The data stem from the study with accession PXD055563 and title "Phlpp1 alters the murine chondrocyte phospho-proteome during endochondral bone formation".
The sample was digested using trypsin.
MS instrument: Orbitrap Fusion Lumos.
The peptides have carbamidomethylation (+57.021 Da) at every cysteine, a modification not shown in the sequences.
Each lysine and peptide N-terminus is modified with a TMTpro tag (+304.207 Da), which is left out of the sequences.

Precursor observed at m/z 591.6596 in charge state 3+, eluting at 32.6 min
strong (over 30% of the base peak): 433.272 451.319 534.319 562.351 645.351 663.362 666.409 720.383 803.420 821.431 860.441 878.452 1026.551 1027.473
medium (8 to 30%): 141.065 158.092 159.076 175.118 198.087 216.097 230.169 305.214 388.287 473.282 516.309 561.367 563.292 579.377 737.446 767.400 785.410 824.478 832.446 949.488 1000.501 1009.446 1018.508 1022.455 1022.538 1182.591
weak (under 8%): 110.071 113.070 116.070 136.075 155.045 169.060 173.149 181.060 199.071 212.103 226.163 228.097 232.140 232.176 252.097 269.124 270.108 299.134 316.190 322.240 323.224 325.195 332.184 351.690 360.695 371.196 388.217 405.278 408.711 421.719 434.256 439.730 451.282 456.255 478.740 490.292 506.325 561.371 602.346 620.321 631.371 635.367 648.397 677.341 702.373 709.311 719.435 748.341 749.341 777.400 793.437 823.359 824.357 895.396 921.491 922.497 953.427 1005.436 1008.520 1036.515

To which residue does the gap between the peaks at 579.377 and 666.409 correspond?
The step is 87.032; serine (S) has residue mass 87.032 and matches it.

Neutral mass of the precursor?
It comes to 1771.957 Da, via (m/z − 1.00728) × 3.

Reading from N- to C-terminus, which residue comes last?
Lysine, i.e. K.

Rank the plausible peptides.
QTEGTGASASQK
P(correct): 0.99
Lower-ranked matches: n/a

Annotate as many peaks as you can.
141.065: int. GT-18, 159.076: int. GT, 198.087: int. SQ-18, 216.097: int. SQ, 226.163: y1(2+), 305.214: cleaved tag, 325.195: y3-17(2+), 405.278: a1, 433.272: b1, 451.319: y1, 506.325: a2, 516.309: b2-18, 534.319: b2, 561.367: y2-18, 562.351: y2-17, 579.377: y2, 635.367: a3, 645.351: b3-18, 648.397: y3-18, 663.362: b3, 666.409: y3, 702.373: b4-18, 719.435: y4-18, 720.383: b4, 737.446: y4, 793.437: a5, 803.420: b5-18, 821.431: b5, 824.478: y5, 860.441: b6-18, 878.452: b6, 921.491: a7, 922.497: a7 M+1, 949.488: b7, 1008.520: a8, 1018.508: b8-18, 1036.515: b8
Apparently also in the isolation window: ECDNALR (2+, m/z 591.30): 175.118: y1, 473.282: y4, 709.311: b3, 748.341: y6, 823.359: b4